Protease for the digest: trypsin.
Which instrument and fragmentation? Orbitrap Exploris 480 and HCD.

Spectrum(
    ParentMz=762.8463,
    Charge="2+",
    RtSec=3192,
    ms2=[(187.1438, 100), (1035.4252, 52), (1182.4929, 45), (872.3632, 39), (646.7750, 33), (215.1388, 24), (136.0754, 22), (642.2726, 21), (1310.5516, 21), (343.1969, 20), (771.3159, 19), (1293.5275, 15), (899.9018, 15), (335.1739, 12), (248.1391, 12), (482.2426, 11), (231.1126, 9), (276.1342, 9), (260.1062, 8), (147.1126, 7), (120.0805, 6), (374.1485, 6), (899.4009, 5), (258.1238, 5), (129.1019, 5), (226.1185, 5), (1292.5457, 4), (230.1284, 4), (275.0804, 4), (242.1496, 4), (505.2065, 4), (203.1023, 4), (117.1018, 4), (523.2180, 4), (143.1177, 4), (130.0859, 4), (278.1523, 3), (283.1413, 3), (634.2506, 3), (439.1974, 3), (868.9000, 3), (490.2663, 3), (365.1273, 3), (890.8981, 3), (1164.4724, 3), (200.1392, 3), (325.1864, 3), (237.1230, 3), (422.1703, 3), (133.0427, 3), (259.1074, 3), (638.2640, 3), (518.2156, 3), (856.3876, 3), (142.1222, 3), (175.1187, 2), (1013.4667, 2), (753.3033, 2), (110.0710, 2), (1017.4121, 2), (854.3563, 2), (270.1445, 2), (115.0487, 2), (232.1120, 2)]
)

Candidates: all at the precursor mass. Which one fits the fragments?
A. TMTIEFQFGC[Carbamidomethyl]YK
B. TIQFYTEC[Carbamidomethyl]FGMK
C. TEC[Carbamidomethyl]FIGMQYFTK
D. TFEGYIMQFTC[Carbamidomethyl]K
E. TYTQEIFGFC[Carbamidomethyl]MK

Option B, TIQFYTEC[Carbamidomethyl]FGMK. Compare the matched b and y ions: 1 for A, 14 for B, 1 for C, 1 for D and 3 for E.

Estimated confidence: confident
Marked peaks: 120.08 -> imm F, 129.10 -> y1-H2O, 130.09 -> y1-NH3, 133.04 -> imm C(cam), 136.08 -> imm Y, 147.11 -> y1, 187.14 -> a2, 215.14 -> b2, 242.15 -> int(IQ), 248.14 -> int(QF-CO), 276.13 -> int(QF), 278.15 -> y2, 325.19 -> b3-H2O, 335.17 -> y3, 343.20 -> b3, 365.13 -> int(C[Carbamidomethyl]FG), 439.20 -> int(QFY), 482.24 -> y4, 490.27 -> b4, 518.22 -> y8++, 642.27 -> y5, 646.78 -> y10-H2O++, 753.30 -> y6-H2O, 771.32 -> y6, 854.36 -> y7-H2O, 872.36 -> y7, 1017.41 -> y8-H2O, 1035.43 -> y8, 1164.47 -> y9-H2O, 1182.49 -> y9, 1292.55 -> y10-H2O, 1293.53 -> y10-NH3, 1310.55 -> y10